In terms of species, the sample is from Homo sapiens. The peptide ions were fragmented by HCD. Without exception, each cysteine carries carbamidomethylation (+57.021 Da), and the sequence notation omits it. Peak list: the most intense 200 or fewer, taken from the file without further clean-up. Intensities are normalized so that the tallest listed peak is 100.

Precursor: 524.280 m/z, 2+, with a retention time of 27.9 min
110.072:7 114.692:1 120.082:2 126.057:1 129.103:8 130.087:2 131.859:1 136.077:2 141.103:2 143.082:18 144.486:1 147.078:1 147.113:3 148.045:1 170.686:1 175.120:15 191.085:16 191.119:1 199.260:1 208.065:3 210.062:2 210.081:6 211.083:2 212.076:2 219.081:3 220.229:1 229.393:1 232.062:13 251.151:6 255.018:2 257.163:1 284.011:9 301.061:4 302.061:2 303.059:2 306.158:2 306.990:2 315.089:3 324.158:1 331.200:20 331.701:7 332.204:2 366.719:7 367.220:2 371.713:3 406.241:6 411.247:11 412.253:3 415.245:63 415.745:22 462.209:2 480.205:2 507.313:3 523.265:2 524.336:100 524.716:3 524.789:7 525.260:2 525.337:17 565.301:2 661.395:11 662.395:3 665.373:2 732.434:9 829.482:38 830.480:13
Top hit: SMPAHLHVR
Assignment confidence: 99%
Could also be: none found
Modifications: none; Monoisotopic mass: 1046.5444 Da; Bond coverage: 5 of 8; Protein match: Leucine-rich repeat and immunoglobulin-like domain-containing nogo receptor-interacting protein 1 (LINGO1, Q96FE5); Residues: 507-515; Measured neutral mass: 1046.545 Da; Stretches of unproven order: S1-M2, H5-L6, H7-V8
Fragment annotation:
- H immonium, 110.072
- y1, 175.120
- a2, 191.085
- b2, 219.081
- int. HL, 251.151
- y2-NH3, 257.163
- int. PAH, 306.158
- y5++, 331.200
- y5++ 13C, 331.701
- y5++ 13C2, 332.204
- y6++, 366.719
- y6++ 13C, 367.220
- y3, 411.247
- y3 13C, 412.253
- y7++, 415.245
- y7++ 13C, 415.745
- y5, 661.395
- y5 13C, 662.395
- y6, 732.434
- y7, 829.482
- y7 13C, 830.480